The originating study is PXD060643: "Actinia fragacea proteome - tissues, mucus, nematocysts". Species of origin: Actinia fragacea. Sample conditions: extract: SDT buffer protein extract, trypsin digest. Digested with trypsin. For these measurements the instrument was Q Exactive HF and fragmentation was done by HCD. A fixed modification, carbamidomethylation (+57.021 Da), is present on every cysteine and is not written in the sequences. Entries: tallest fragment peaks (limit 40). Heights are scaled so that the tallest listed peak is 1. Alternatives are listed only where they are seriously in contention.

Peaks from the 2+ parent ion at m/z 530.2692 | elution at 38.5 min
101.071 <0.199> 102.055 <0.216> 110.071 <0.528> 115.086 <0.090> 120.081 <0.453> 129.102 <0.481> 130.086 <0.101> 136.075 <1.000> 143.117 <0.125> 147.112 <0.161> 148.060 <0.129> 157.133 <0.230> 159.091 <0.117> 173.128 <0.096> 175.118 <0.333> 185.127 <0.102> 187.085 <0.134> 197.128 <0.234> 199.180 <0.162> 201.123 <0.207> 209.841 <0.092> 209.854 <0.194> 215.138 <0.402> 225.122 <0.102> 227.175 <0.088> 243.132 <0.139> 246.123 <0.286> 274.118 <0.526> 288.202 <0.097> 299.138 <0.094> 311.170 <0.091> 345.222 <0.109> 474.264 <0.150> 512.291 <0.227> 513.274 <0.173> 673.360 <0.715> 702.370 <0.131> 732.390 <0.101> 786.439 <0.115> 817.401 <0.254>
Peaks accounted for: 175.118: y1 +R, 345.222: y3 +IG, 474.264: y4 +E, 702.370: y6 +DI, 817.401: y7 +D, 243.132: b2 +EI, 225.122: b2-H2O, 102.055: a1, 215.138: a2
Proposed peptide: EIDDIEIGR (confidence 0.99)
Calculated monoisotopic mass: 1058.5244 Da
Precursor mass error: -0.5 ppm
Matched intensity: 20%
Bonds covered: 5 of 8
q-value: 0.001
From protein: Tight junction protein ZO-1-like isoform X1 (LOC116307187, A0A6P8J083)
Position in protein: 41-49
Precursor neutral mass: 1058.524 Da